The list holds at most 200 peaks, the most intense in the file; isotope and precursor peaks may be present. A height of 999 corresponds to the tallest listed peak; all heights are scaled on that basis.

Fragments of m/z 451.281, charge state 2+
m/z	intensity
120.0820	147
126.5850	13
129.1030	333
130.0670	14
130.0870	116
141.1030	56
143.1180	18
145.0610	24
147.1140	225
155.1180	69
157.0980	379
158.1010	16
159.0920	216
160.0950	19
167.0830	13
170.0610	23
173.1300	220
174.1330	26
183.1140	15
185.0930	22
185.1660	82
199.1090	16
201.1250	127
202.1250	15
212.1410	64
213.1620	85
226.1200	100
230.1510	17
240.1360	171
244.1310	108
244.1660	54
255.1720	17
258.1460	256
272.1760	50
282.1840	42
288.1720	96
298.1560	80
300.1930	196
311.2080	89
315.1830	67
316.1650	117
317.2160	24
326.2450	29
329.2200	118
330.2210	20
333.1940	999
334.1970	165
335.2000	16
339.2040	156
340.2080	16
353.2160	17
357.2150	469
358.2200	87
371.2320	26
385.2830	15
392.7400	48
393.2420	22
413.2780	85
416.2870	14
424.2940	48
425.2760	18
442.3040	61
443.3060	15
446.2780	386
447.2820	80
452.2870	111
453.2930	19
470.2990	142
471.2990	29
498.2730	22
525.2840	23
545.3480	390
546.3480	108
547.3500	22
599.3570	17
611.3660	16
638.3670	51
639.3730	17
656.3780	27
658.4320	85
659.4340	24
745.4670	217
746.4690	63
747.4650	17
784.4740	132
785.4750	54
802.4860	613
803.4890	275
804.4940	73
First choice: VGSIVIWK
Estimated probability: 99%
Mods: none | Formula: C44H72N10O10 | Matched intensity: 83% | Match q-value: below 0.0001 | Taxon: Arabidopsis thaliana | Observed mass: 900.547 Da | Order not fixed by the main ion series: none
Ion assignments:
- a2, 129.1030
- y1-NH3, 130.0870
- internal GS, 145.0610
- y1, 147.1140
- b2, 157.0980
- b2 isotope, 158.1010
- imm(W), 159.0920
- imm(W) isotope, 160.0950
- internal SI-CO, 173.1300
- internal SI-CO isotope, 174.1330
- internal SI-H2O, 183.1140
- internal IV-CO, 185.1660
- internal SI, 201.1250
- internal IV, 213.1620
- b3-H2O, 226.1200
- internal GSI-H2O, 240.1360
- b3, 244.1310
- internal GSI, 258.1460
- internal SIV-H2O, 282.1840
- internal SIV, 300.1930
- y2-H2O, 315.1830
- y2-NH3, 316.1650
- internal IVI, 326.2450
- a4, 329.2200
- a4 isotope, 330.2210
- y2, 333.1940
- y2 isotope, 334.1970
- y2 2nd isotope, 335.2000
- b4-H2O, 339.2040
- b4-H2O isotope, 340.2080
- b4, 357.2150
- b4 isotope, 358.2200
- y7-H2O 2+, 392.7400
- y7-H2O 2+ isotope, 393.2420
- internal SIVI, 413.2780
- y3, 446.2780
- y3 isotope, 447.2820
- y4, 545.3480
- y4 isotope, 546.3480
- y4 2nd isotope, 547.3500
- y5, 658.4320
- y5 isotope, 659.4340
- y6, 745.4670
- y6 isotope, 746.4690
- y7-H2O, 784.4740
- y7-H2O isotope, 785.4750
- y7, 802.4860
- y7 isotope, 803.4890
- y7 2nd isotope, 804.4940

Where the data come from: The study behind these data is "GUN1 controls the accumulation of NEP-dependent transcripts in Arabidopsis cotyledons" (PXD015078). This sample is of Arabidopsis thaliana origin. Sample details: strain: Col-0; genotype: wild type; material: seedlings (cotyledons); treatment: lincomycin; time: 6 days after sowing; extract: soluble protein fraction. Digestion of the proteins employed trypsin. What were the spectra measured on? Q Exactive.